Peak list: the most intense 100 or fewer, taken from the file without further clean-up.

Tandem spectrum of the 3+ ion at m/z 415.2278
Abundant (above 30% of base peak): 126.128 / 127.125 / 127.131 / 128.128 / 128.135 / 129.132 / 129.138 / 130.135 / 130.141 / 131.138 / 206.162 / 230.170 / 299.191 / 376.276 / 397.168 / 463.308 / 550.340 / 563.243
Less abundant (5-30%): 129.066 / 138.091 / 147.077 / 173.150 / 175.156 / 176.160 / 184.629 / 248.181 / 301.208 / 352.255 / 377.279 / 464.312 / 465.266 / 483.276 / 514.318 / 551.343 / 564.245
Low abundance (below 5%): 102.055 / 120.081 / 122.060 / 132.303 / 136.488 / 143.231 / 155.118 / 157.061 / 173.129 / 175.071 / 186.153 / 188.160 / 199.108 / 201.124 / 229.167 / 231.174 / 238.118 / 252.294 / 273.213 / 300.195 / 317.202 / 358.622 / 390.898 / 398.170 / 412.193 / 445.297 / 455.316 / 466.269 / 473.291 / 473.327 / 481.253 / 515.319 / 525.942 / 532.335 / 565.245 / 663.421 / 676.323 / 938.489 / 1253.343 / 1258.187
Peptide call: [TMT6plex]-S[Phospho]PSLSSK[TMT6plex]
Probability: 99%
Mods: a TMT 6/10/11-plex tag on the N-terminus, phosphorylation on S1 and a TMT 6/10/11-plex tag on K7
Calculated mass: 1242.6627 Da
Explained intensity: 74%
Residues whose order the peaks leave open: P2-S3
Marked peaks:
- b3-H2O, 563.243
- y1, 376.276
- tag ion, 230.170
- y2, 463.308
- y3, 550.340
- reporter, 127.131
- reporter, 128.135
- reporter, 131.138
- reporter, 128.128
- reporter, 127.125
- b1, 397.168
- reporter, 130.141
- reporter, 129.132
- reporter, 130.135
- reporter, 126.128
- reporter, 129.138
- b3-H3PO4, 483.276
- b3-H2O isotope, 564.245
- y3 isotope, 551.343
- int(SS-CO), 147.077
- y2 isotope, 464.312
- y1 isotope, 377.279
- int(SL-CO), 173.129
- int(SS), 175.071
- y2-H2O, 445.297
- b3-H2O 2nd isotope, 565.245
- tag ion isotope, 231.174
- int(SS-H2O), 157.061
- b1 isotope, 398.170
- b4-H2O, 676.323
- y3-H2O, 532.335
- y4, 663.421
- int(SL), 201.124

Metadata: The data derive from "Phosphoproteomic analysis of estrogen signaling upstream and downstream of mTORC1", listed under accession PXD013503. The sample analysed here came from Homo sapiens. The sample: strain: MCF-7; material: cells; mixed conditions: estrogen; estrogen plus rapamycin. The spectra were recorded on Q Exactive.